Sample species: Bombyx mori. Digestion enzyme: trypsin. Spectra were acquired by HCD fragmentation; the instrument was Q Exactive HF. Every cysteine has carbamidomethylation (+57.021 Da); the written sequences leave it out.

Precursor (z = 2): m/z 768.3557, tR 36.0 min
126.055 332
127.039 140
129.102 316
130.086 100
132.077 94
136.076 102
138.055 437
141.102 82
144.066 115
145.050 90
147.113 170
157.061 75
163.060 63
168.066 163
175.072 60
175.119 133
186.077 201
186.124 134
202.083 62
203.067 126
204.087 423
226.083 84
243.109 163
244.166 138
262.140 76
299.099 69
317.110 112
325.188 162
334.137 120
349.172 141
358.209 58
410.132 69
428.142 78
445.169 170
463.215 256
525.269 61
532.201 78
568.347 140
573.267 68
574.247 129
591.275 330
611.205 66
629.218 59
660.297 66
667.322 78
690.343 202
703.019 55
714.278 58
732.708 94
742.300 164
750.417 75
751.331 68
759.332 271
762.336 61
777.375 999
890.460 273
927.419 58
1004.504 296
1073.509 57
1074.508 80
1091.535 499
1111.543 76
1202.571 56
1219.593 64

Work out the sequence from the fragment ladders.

For the precursor at m/z 768.3557 in charge state 2+, the neutral mass is 1534.697 Da.

y ions read from the C-terminal end; the starting point is water plus a proton (19.018):
y1 147.113: +128.095 = K
y2 262.140: +115.027 = D
y3 349.172: +87.032 = S
y4 463.215: +114.043 = N
y5 591.275: +128.060 = Q
y6 690.343: +99.068 = V
y7 777.375: +87.032 = S
y8 890.460: +113.085 = L/I
y9 1004.504: +114.044 = N
y10 1091.535: +87.031 = S
y11 1219.593: +128.058 = Q
What is left from the last y ion to MH+: 316.11 = an open gap

b ladder, starting at 1.007 for a proton, read from the N-terminus:
b2 203.067: +202.060 = a gap that could be A + M, or D + S
b3 317.110: +114.043 = N
b4 445.169: +128.059 = Q
b5 532.201: +87.032 = S
b7 759.332: +227.131 = a gap that could be A + R, or L/I + N, or Q + V

Putting the steps together: [gap 202.060]NQSNLSVQNSDK. This is not a full sequence. Any L could be I.

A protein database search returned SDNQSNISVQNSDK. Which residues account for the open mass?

202.060: SD, 202.059 by calculation
Total: 1534.686 Da calculated, 1534.697 Da from the precursor.

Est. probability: 0.99
Assigned peaks: 129.102 is y_1-H2O; 130.086 is y_1-NH3; 147.113 is y_1; 175.072 is a_2; 202.083 is internal SN; 203.067 is b_2; 243.109 is internal NQ; 262.140 is y_2; 299.099 is b_3-H2O; 317.110 is b_3; 349.172 is y_3; 428.142 is b_4-NH3; 445.169 is b_4; 463.215 is y_4; 532.201 is b_5; 573.267 is y_5-H2O; 574.247 is y_5-NH3; 591.275 is y_5; 629.218 is b_6-NH3; 667.322 is y_12++; 690.343 is y_6; 742.300 is b_7-NH3; 759.332 is b_7; 777.375 is y_7; 890.460 is y_8; 927.419 is b_9-H2O; 1004.504 is y_9; 1074.508 is y_10-NH3; 1091.535 is y_10; 1202.571 is y_11-NH3; 1219.593 is y_11